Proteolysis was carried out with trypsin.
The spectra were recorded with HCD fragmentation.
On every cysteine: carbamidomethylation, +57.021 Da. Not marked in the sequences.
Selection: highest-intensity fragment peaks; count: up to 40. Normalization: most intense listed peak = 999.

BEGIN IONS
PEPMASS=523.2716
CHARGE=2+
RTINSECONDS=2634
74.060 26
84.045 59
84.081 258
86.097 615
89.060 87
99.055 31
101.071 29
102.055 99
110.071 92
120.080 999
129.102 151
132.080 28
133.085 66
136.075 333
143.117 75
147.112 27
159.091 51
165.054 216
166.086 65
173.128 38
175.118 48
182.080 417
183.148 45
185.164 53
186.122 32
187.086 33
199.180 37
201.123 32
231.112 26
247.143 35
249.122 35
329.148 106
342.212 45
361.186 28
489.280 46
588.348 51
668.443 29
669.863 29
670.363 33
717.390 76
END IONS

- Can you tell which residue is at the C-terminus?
  Tyrosine (Y).

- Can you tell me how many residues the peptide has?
  Peptide length = 8 residues.

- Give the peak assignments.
  182.080 (y(1) +Y) | 329.148 (y(2) +F) | 342.212 (b(3) +KNV) | 489.280 (b(4) +F) | 588.348 (b(5) +V) | 717.390 (b(6) +E) | 247.143 (VF internal) | 361.186 (NVF internal) | 84.045 (imm E-H2O) | 84.081 (imm K-NH3) | 102.055 (imm E) | 120.080 (imm F) | 136.075 (imm Y)

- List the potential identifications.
  KNVFVEFY
Confidence: 99%